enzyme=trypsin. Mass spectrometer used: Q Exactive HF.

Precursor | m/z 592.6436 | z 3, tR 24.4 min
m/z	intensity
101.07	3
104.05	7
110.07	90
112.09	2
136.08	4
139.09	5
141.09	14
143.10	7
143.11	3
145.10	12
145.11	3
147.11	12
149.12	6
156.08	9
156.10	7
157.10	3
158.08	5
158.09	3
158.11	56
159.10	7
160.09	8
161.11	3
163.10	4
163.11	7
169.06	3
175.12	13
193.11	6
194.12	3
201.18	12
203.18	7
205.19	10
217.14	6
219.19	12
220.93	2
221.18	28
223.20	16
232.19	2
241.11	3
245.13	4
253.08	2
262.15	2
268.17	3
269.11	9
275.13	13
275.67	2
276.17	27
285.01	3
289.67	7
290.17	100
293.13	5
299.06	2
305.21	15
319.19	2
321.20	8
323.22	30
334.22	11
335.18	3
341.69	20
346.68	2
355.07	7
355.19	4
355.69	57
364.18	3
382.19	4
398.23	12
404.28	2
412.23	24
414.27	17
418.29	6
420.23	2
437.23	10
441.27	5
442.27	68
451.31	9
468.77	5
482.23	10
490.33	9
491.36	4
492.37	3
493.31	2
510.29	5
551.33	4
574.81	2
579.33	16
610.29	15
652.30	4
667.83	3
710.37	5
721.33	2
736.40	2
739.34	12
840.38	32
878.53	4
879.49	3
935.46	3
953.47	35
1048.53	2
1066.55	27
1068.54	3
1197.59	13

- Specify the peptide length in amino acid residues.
  12 residues long.

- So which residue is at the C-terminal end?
  Arginine [R].

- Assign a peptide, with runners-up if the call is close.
  (+304.21)-HHMILTEQGYSR
Conf.: 0.99
Close rivals: none in contention

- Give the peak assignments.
  Q immonium at 101.07; M immonium at 104.05; H immonium at 110.07; R-17 immonium at 112.09; Y immonium at 136.08; y1-17 at 158.09; y1 at 175.12; int HM-28 at 241.11; y2-17 at 245.13; y2 at 262.15; int HM at 269.11; b2^2 at 290.17; b3-18^2 at 346.68; b3^2 at 355.69; int HMI at 382.19; b4^2 at 412.23; a1 at 414.27; b1 at 442.27; b5^2 at 468.77; y4 at 482.23; b6-18^2 at 510.29; a2 at 551.33; b7-18^2 at 574.81; b2 at 579.33; y5 at 610.29; y11^2 at 667.83; b3 at 710.37; y6-18 at 721.33; y6 at 739.34; y7 at 840.38; y8-18 at 935.46; y8 at 953.47; y9-18 at 1048.53; y9 at 1066.55; y10 at 1197.59

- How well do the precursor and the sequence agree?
  The theoretical m/z is 592.6437, which gives an error of -0.1 ppm.